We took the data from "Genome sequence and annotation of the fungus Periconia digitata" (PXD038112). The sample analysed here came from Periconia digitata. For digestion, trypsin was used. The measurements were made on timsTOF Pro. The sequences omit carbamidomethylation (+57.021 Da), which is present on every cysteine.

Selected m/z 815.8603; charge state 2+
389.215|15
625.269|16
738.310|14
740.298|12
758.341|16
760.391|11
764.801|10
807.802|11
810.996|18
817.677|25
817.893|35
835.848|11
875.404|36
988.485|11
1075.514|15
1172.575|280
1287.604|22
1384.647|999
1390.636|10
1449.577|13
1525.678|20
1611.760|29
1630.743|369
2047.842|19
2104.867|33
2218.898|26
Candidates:
1. DMPDPSLDEEIGAGGK (confidence 0.99)
PTMs: none
Chemical formula: C67H107N17O28S
Monoisotopic mass: 1629.7192 Da
Precursor mass error: -8.1 ppm
Explained intensity: 68%
Bond coverage: 9 of 15
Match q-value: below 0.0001
Source protein: GYF domain-containing protein (PDIGIT_LOCUS6418, A0A9W4XLY1)
Location: 189-204
Organism: Periconia digitata
Ion assignments: 389.215 y5, 738.310 b7-H2O, 758.341 y15 2+, 760.391 y8, 875.404 y9, 988.485 y10, 1075.514 y11, 1172.575 y12, 1287.604 y13, 1384.647 y14